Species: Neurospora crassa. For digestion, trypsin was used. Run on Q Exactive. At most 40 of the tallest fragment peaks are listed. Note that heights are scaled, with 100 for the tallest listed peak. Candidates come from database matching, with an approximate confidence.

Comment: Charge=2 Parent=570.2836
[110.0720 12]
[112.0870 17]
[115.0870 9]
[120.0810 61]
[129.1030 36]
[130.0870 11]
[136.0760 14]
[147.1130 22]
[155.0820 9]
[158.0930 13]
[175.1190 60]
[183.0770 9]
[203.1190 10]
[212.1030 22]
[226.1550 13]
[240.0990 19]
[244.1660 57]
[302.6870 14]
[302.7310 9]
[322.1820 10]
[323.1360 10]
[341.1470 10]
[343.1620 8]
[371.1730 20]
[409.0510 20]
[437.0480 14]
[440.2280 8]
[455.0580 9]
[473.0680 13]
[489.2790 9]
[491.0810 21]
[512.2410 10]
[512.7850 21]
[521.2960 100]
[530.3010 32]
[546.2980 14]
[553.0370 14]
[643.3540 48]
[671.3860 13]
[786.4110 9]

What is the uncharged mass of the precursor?
First m/z − 1.00728, then × 2: 1138.553 Da.

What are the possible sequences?
RVDS[Phospho]IQSVR (prob. 95%)

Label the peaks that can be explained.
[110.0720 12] [unassigned]
[112.0870 17] [immonium R-NH3]
[115.0870 9] [unassigned]
[120.0810 61] [unassigned]
[129.1030 36] [unassigned]
[130.0870 11] [unassigned]
[136.0760 14] [unassigned]
[147.1130 22] [unassigned]
[155.0820 9] [unassigned]
[158.0930 13] [y1-NH3+]
[175.1190 60] [y1+]
[183.0770 9] [unassigned]
[203.1190 10] [unassigned]
[212.1030 22] [unassigned]
[226.1550 13] [unassigned]
[240.0990 19] [unassigned]
[244.1660 57] [unassigned]
[302.6870 14] [unassigned]
[302.7310 9] [unassigned]
[322.1820 10] [unassigned]
[323.1360 10] [unassigned]
[341.1470 10] [unassigned]
[343.1620 8] [unassigned]
[371.1730 20] [unassigned]
[409.0510 20] [unassigned]
[437.0480 14] [unassigned]
[440.2280 8] [b4-H3PO4+]
[455.0580 9] [unassigned]
[473.0680 13] [unassigned]
[489.2790 9] [y4+]
[491.0810 21] [unassigned]
[512.2410 10] [unassigned]
[512.7850 21] [unassigned]
[521.2960 100] [precursor-H3PO4++]
[530.3010 32] [unassigned]
[546.2980 14] [unassigned]
[553.0370 14] [unassigned]
[643.3540 48] [unassigned]
[671.3860 13] [y6-H3PO4+]
[786.4110 9] [y7-H3PO4+]

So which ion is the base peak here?
Assignment for m/z 521.2960: precursor-H3PO4++, i.e. the whole peptide after loss of phosphoric acid.

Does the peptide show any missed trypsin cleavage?
It contains 1, located after R1.